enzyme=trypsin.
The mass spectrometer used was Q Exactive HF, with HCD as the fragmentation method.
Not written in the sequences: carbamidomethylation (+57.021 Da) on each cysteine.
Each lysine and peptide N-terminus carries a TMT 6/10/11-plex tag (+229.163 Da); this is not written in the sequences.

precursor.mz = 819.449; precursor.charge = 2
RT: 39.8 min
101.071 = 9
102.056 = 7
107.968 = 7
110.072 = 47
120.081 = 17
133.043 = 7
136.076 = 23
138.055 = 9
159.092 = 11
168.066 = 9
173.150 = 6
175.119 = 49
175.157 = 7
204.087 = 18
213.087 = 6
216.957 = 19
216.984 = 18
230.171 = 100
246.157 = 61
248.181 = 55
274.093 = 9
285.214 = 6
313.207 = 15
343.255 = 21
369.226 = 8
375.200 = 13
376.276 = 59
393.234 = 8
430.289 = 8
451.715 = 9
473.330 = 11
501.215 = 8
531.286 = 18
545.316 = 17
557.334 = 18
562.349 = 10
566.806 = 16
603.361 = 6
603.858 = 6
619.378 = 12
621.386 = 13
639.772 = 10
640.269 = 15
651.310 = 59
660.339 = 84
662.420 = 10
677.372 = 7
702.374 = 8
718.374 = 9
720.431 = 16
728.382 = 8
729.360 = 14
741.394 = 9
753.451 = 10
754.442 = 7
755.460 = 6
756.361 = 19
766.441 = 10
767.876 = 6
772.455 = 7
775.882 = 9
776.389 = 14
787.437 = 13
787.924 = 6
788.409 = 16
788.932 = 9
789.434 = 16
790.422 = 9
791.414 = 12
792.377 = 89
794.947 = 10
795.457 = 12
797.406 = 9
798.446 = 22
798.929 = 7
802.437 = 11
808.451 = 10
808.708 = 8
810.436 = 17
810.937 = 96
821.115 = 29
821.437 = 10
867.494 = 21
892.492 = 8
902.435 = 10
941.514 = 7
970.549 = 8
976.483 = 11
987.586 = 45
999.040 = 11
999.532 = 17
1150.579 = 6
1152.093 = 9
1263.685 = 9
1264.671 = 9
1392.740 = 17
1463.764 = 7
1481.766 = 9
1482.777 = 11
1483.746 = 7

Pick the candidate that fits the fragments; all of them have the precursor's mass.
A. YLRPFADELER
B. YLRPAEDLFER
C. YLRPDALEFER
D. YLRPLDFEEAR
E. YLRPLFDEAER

Candidate D. Ion types: b and y; matched: 5 for A, 5 for B, 5 for C, 11 for D and 7 for E.

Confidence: high, 99%
Fragment annotation: 102.056 is immonium E | 120.081 is immonium F | 136.076 is immonium Y | 175.119 is y(1)+ | 230.171 is whole tag | 246.157 is y(2)+ | 375.200 is y(3)+ | 393.234 is b(1)+ | 651.310 is y(5)+ | 662.420 is b(3)+ | 810.436 is p-H2O++ | 810.937 is p-NH3++ | 970.549 is b(6)-NH3+ | 976.483 is y(8)+ | 987.586 is b(6)+ | 1263.685 is b(8)+ | 1392.740 is b(9)+ | 1463.764 is b(10)+